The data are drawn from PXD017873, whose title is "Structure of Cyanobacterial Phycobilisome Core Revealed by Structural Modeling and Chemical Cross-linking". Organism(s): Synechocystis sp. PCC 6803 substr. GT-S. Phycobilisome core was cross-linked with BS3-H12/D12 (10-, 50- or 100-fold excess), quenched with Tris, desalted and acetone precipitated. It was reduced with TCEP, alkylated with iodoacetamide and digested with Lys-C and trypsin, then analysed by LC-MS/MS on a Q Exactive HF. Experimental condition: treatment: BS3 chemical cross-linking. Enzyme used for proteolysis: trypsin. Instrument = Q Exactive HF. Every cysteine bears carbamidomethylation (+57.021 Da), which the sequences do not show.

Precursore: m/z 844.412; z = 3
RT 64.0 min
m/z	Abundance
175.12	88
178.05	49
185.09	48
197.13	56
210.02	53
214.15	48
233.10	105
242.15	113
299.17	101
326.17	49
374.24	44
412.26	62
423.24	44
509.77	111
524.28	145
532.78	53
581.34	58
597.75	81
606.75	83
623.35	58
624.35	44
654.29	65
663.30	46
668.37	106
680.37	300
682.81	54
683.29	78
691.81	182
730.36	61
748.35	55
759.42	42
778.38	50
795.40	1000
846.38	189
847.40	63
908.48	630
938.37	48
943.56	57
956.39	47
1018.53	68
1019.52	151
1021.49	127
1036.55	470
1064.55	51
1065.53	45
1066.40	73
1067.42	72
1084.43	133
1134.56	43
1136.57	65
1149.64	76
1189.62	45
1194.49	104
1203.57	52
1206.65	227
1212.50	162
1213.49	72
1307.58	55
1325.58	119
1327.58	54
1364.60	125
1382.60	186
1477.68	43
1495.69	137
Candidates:
- EMSDQDHLQQLGIQIN(+0.98)GVTFTR, confident
Elemental formula: C107H171N31O38S
Explained intensity: 77%
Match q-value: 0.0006
Residues the ladder does not order: E1-Q9, F20-T21
Peak labels: 175.12 = y1, 214.15 = int LQ-CO, 233.10 = a2, 242.15 = int LQ, 299.17 = int QLG, 412.26 = int QLGI, 423.24 = y3, 509.77 = y9-H2O²⁺, 524.28 = y4, 597.75 = b10-H2O²⁺, 606.75 = b10²⁺, 623.35 = y5, 654.29 = b11-H2O²⁺, 663.30 = b11²⁺, 680.37 = y6, 683.29 = b12-NH3²⁺, 691.81 = b12²⁺, 748.35 = b13²⁺, 795.40 = y7, 908.48 = y8, 938.37 = b8-H2O, 1018.53 = y9-H2O, 1019.52 = y9-NH3, 1036.55 = y9, 1067.42 = b9-NH3, 1084.43 = b9, 1149.64 = y10, 1189.62 = y11-NH3, 1194.49 = b10-H2O, 1206.65 = y11, 1212.50 = b10, 1307.58 = b11-H2O, 1325.58 = b11, 1364.60 = b12-H2O, 1382.60 = b12, 1477.68 = b13-H2O, 1495.69 = b13